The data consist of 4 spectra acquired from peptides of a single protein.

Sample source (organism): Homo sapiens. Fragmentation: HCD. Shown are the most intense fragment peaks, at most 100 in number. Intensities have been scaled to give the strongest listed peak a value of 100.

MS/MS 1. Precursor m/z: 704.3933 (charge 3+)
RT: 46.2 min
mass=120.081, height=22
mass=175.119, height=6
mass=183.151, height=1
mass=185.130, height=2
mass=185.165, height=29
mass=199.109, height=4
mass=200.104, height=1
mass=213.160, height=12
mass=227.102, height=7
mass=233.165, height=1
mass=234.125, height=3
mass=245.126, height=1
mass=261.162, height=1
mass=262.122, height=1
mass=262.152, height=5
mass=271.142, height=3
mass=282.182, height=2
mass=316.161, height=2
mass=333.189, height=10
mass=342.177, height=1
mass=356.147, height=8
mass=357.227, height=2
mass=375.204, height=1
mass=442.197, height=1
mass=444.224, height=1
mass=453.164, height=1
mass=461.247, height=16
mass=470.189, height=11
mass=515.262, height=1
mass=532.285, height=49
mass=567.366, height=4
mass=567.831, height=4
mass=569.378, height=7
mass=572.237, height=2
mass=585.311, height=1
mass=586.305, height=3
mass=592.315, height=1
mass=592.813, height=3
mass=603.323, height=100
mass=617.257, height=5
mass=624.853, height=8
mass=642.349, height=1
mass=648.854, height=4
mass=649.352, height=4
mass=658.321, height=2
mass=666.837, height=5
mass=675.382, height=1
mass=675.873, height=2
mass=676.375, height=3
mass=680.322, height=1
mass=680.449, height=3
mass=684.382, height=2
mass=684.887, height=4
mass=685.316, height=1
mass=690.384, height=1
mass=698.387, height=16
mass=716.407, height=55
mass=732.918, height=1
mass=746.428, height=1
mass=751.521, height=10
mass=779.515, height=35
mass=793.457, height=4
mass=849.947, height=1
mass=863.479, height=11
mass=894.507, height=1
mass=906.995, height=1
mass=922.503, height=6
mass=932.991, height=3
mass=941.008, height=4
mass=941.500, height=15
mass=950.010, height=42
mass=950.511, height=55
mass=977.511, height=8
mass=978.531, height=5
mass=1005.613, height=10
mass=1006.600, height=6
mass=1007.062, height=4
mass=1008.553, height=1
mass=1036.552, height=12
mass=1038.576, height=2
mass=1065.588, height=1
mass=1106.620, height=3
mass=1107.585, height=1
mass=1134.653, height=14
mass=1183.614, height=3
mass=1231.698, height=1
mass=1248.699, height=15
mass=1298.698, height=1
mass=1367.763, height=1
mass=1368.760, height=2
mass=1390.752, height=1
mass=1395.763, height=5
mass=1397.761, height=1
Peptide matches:
* VISIRPIPEENFLAAQASR - 99%
Peak identities:
| m/z | ion |
|---|---|
| 175.119 | y(1) |
| 262.152 | y(2) |
| 333.189 | y(3) |
| 461.247 | y(4) |
| 532.285 | y(5) |
| 603.323 | y(6) |
| 716.407 | y(7) |
| 863.479 | y(8) |
| 977.511 | y(9) |
| 666.837 | y(12)^2 |
| 849.947 | y(15)^2 |
| 950.010 | y(17)^2 |
| 213.160 | b(2) |
| 569.378 | b(5) |
| 779.515 | b(7) |
| 1005.613 | b(9) |
| 1134.653 | b(10) |
| 567.831 | b(10)^2 |
| 1248.699 | b(11) |
| 624.853 | b(11)^2 |
| 1395.763 | b(12) |
| 698.387 | b(12)^2 |
| 245.126 | y(2)-NH3 |
| 316.161 | y(3)-NH3 |
| 444.224 | y(4)-NH3 |
| 515.262 | y(5)-NH3 |
| 585.311 | y(6)-H2O |
| 658.321 | y(12)-NH3^2 |
| 941.008 | y(17)-H2O^2 |
| 941.500 | y(17)-NH3^2 |
| 282.182 | b(3)-H2O |
| 185.165 | a(2) |
| 751.521 | a(7) |
| 1367.763 | a(12) |
| 185.130 | int LA |
| 199.109 | int PE-CO |
| 200.104 | int AQ |
| 227.102 | int PE |
| 233.165 | int FL-CO |
| 261.162 | int FL |
| 271.142 | int AAQ |
| 342.177 | int AAQA |
| 356.147 | int PEE |
| 357.227 | int SIR |
| 375.204 | int NFL |
| 470.189 | int PEEN |
| 617.257 | int PEENF |
| 120.081 | immonium F |
| 950.511 | y(17)^2 isotope |
| 1368.760 | a(12) isotope |

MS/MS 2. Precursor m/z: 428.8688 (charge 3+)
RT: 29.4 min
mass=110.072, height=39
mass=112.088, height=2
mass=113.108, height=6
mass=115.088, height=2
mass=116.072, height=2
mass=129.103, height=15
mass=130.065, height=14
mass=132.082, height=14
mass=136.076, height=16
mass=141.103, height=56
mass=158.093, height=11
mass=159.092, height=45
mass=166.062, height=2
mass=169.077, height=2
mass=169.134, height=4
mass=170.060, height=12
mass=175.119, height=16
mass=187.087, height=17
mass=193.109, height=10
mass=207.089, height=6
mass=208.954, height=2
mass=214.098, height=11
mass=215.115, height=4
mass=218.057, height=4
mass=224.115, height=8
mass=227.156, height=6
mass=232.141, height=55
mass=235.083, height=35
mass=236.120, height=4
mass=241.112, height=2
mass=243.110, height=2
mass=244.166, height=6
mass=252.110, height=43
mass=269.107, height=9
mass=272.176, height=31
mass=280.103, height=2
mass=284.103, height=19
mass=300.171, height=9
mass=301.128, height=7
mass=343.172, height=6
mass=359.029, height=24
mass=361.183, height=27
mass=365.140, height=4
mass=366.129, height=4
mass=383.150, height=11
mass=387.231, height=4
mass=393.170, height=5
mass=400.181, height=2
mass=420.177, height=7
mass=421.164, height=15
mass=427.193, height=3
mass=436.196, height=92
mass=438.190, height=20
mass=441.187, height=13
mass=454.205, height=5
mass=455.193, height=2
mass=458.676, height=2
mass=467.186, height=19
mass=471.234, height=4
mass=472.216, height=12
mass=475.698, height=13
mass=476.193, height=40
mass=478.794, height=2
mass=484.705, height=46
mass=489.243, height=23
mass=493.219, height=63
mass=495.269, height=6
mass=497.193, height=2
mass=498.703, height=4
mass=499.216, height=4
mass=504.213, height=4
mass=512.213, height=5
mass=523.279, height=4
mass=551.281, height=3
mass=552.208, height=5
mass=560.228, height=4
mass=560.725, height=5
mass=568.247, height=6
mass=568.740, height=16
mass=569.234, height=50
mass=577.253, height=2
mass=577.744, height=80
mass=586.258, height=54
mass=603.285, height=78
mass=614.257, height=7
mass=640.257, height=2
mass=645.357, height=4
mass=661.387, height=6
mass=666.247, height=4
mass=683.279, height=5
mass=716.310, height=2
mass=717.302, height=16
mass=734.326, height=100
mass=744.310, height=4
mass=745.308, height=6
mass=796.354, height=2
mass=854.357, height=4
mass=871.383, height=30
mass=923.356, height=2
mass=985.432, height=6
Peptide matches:
* LWNHMNQEGR - 99%
Peak identities:
| m/z | ion |
|---|---|
| 175.119 | y(1) |
| 232.141 | y(2) |
| 361.183 | y(3) |
| 489.243 | y(4) |
| 603.285 | y(5) |
| 734.326 | y(6) |
| 871.383 | y(7) |
| 436.196 | y(7)^2 |
| 985.432 | y(8) |
| 493.219 | y(8)^2 |
| 586.258 | y(9)^2 |
| 300.171 | b(2) |
| 796.354 | b(6) |
| 158.093 | y(1)-NH3 |
| 215.115 | y(2)-NH3 |
| 343.172 | y(3)-H2O |
| 471.234 | y(4)-H2O |
| 472.216 | y(4)-NH3 |
| 236.120 | y(4)-H2O^2 |
| 716.310 | y(6)-H2O |
| 717.302 | y(6)-NH3 |
| 854.357 | y(7)-NH3 |
| 427.193 | y(7)-H2O^2 |
| 484.705 | y(8)-NH3^2 |
| 577.253 | y(9)-H2O^2 |
| 577.744 | y(9)-NH3^2 |
| 272.176 | a(2) |
| 224.115 | int NH-CO |
| 241.112 | int HM-CO |
| 243.110 | int NQ |
| 252.110 | int NH |
| 269.107 | int HM |
| 301.128 | int WN |
| 383.150 | int NHM |
| 438.190 | int WNH |
| 497.193 | int NHMN |
| 569.234 | int WNHM |
| 110.072 | immonium H |
| 112.088 | immonium R-NH3 |
| 159.092 | immonium W |

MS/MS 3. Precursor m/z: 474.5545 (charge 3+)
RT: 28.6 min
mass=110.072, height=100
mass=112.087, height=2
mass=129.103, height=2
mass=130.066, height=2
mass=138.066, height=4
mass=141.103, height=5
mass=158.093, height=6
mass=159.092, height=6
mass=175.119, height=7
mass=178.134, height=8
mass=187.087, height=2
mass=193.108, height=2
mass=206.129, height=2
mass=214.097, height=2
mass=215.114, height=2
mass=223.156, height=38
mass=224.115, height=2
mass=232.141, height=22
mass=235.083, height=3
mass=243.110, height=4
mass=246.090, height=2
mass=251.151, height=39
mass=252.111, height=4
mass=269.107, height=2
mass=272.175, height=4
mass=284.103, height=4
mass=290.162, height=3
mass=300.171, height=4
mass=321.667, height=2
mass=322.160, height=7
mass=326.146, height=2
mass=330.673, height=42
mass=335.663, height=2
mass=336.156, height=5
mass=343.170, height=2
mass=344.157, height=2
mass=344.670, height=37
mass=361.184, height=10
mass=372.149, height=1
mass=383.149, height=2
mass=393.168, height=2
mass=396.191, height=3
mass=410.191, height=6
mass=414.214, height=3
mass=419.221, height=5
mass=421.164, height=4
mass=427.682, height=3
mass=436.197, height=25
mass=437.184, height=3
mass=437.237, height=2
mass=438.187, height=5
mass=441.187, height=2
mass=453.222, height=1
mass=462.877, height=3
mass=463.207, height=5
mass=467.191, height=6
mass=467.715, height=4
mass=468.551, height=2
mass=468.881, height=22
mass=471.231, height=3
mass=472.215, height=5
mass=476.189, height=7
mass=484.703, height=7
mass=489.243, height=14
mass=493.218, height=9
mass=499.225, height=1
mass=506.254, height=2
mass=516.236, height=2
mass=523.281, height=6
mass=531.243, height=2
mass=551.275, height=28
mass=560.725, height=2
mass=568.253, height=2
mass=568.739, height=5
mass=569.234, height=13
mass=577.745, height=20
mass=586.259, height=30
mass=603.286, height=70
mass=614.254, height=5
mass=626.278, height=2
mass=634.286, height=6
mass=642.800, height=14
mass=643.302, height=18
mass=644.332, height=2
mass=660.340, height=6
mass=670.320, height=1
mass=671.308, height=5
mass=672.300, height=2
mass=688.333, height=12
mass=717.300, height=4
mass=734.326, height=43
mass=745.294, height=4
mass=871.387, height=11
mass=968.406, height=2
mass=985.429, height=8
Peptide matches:
* HLWNHMNQEGR - 99%
Peak identities:
| m/z | ion |
|---|---|
| 175.119 | y(1) |
| 232.141 | y(2) |
| 361.184 | y(3) |
| 489.243 | y(4) |
| 603.286 | y(5) |
| 734.326 | y(6) |
| 871.387 | y(7) |
| 436.197 | y(7)^2 |
| 985.429 | y(8) |
| 493.218 | y(8)^2 |
| 586.259 | y(9)^2 |
| 642.800 | y(10)^2 |
| 251.151 | b(2) |
| 551.275 | b(4) |
| 688.333 | b(5) |
| 344.670 | b(5)^2 |
| 410.191 | b(6)^2 |
| 531.243 | b(8)^2 |
| 158.093 | y(1)-NH3 |
| 215.114 | y(2)-NH3 |
| 343.170 | y(3)-H2O |
| 344.157 | y(3)-NH3 |
| 471.231 | y(4)-H2O |
| 472.215 | y(4)-NH3 |
| 717.300 | y(6)-NH3 |
| 427.682 | y(7)-NH3^2 |
| 968.406 | y(8)-NH3 |
| 484.703 | y(8)-NH3^2 |
| 577.745 | y(9)-NH3^2 |
| 634.286 | y(10)-NH3^2 |
| 419.221 | b(3)-H2O |
| 670.320 | b(5)-H2O |
| 671.308 | b(5)-NH3 |
| 335.663 | b(5)-H2O^2 |
| 336.156 | b(5)-NH3^2 |
| 223.156 | a(2) |
| 523.281 | a(4) |
| 660.340 | a(5) |
| 468.551 | parent-H2O^3 |
| 468.881 | parent-NH3^3 |
| 224.115 | int NH-CO |
| 243.110 | int NQ |
| 246.090 | int MN |
| 252.111 | int NH |
| 269.107 | int HM |
| 272.175 | int LW-CO |
| 300.171 | int LW |
| 372.149 | int NQE |
| 383.149 | int NHM |
| 414.214 | int LWN |
| 438.187 | int WNH |
| 569.234 | int WNHM |
| 110.072 | immonium H |
| 112.087 | immonium R-NH3 |
| 159.092 | immonium W |
| 643.302 | y(10)^2 isotope |

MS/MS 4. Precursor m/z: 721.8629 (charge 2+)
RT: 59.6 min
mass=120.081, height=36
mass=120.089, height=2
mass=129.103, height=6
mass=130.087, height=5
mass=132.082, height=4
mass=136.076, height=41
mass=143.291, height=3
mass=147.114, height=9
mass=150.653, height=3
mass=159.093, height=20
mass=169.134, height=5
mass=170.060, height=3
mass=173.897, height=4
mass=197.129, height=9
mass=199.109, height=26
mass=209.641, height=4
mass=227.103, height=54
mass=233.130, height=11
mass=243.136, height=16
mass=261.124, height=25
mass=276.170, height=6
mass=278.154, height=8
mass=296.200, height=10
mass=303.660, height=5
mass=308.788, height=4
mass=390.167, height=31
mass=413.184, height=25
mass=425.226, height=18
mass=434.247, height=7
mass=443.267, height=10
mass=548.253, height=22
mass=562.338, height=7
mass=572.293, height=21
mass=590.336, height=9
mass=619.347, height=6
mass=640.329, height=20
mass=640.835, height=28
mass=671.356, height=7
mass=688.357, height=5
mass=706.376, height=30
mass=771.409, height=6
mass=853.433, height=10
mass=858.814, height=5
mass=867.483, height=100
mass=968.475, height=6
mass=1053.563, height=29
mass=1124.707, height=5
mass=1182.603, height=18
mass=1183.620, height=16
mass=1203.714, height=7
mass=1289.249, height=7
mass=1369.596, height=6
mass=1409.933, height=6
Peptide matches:
* YPEWPVVFFMK - 99%
Peak identities:
| m/z | ion |
|---|---|
| 147.114 | y(1) |
| 278.154 | y(2) |
| 425.226 | y(3) |
| 572.293 | y(4) |
| 671.356 | y(5) |
| 867.483 | y(7) |
| 434.247 | y(7)^2 |
| 1053.563 | y(8) |
| 1182.603 | y(9) |
| 640.329 | y(10)^2 |
| 261.124 | b(2) |
| 390.167 | b(3) |
| 129.103 | y(1)-H2O |
| 130.087 | y(1)-NH3 |
| 853.433 | b(7)-H2O |
| 233.130 | a(2) |
| 169.134 | int PV-CO |
| 197.129 | int PV |
| 199.109 | int PE-CO |
| 227.103 | int PE |
| 296.200 | int PVV |
| 413.184 | int PEW |
| 443.267 | int PVVF |
| 590.336 | int PVVFF |
| 120.081 | immonium F |
| 136.076 | immonium Y |
| 159.093 | immonium W |
| 640.835 | y(10)^2 isotope |

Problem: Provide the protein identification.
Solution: Alpha-1,4-N-acetylglucosaminyltransferase (A4GNT, Q9UNA3).

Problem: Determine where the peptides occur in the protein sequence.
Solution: YPEWPVVFFMK (78-88), VISIRPIPEENFLAAQASR (170-188), HLWNHMNQEGR (288-298), LWNHMNQEGR (289-298).

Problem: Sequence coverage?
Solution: 12%, that is 41 of 340 residues.